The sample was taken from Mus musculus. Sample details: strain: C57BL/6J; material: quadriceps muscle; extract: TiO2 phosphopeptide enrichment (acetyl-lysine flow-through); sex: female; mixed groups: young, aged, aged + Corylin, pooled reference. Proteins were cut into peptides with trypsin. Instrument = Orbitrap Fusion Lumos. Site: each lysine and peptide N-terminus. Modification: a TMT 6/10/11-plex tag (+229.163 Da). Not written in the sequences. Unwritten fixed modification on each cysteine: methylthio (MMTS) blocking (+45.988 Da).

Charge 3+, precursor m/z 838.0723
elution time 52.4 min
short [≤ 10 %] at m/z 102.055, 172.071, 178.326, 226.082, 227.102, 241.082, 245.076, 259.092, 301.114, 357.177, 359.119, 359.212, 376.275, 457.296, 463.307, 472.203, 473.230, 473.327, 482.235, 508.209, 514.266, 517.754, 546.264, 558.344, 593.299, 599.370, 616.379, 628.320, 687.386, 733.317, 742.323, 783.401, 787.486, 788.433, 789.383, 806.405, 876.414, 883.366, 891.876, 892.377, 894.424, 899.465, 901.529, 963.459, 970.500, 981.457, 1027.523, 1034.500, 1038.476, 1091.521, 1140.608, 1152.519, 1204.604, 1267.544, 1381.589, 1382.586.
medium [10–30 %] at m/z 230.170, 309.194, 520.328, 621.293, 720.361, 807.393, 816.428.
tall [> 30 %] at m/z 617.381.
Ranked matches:
- ECLVSSSGNDNTENGLPGSK (confidence 0.99)
Molecular formula: C96[13C]8H172N26[15N]2O39S2
Calculated mass: 2511.1987 Da
Matched intensity: 63%
Protein match: Sodium channel regulatory subunit beta-4 (Scn4b, Q7M729)
Protein positions: 200-219
Residues whose order the peaks leave open: T12-E13, G15-L16
Peaks accounted for:
y1: 376.275
y2: 463.307
y3: 520.328
y4: 617.381
y4²⁺: 309.194
y6: 787.486
y7: 901.529
b1: 359.212
b2: 508.209
b3: 621.293
b4: 720.361
b5: 807.393
b6: 894.424
b7: 981.457
b8: 1038.476
b9: 1152.519
b10: 1267.544
b11: 1381.589
y4-H2O: 599.370
b5-H2O: 789.383
b6-H2O: 876.414
a3: 593.299
internal-GN: 172.071
internal-ENG: 301.114
E immonium: 102.055
whole tag: 230.170
b11 iso1: 1382.586